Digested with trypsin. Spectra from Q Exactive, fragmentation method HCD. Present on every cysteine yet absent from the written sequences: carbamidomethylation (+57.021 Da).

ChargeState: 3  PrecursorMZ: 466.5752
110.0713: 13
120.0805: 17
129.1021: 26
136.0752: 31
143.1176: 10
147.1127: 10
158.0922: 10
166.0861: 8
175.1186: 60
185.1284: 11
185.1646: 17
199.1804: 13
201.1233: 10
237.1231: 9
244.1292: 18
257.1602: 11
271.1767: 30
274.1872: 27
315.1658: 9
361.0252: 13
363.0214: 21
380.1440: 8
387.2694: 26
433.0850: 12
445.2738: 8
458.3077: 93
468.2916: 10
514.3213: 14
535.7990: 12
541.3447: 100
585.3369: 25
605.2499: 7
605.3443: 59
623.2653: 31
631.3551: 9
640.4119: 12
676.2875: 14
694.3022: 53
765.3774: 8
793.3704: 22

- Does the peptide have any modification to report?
  Yes. Modification entry: oxidation on M8.

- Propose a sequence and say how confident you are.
  KDTYDAVM(+15.99)ALVR - 0.99

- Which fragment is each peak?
  175.1186,y1
274.1872,y2
387.2694,y3
458.3077,y4
605.3443,y5
244.1292,b2
623.2653,b5
694.3022,b6
793.3704,b7
158.0922,y1-NH3
257.1602,y2-NH3
541.3447,y5-CH4SO
640.4119,y6-CH4SO
605.2499,b5-H2O
676.2875,b6-H2O
765.3774,a7
185.1284,internal AL
380.1440,internal DTY
136.0752,immonium Y